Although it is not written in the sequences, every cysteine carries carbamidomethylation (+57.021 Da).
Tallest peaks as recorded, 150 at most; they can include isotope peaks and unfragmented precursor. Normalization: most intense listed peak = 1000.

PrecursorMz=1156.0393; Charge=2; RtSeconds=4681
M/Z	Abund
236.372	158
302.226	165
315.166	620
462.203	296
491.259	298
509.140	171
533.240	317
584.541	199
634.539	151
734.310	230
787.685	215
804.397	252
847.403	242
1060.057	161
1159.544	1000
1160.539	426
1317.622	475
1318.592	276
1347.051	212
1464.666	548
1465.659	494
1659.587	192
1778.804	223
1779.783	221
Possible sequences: {"NK(lac)M(ox)ASNIFGTPEENQASWAK": 0.40, "anything else": 0.60}
Measured neutral mass: 2310.064 Da
Explained peaks: 491.259 = y4 | 804.397 = y7 | 1159.544 = y10 | 1317.622 = y12 | 1464.666 = y13 | 1778.804 = y16 | 315.166 = b2 | 462.203 = b3 | 533.240 = b4 | 734.310 = b6 | 847.403 = b7 | 1160.539 = y10 isotope | 1465.659 = y13 isotope

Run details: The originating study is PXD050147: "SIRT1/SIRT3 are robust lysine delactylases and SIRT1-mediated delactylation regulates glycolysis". The origin of the sample is Homo sapiens. Digestion enzyme: trypsin. MS instrument: Q Exactive HF | fragmentation: HCD.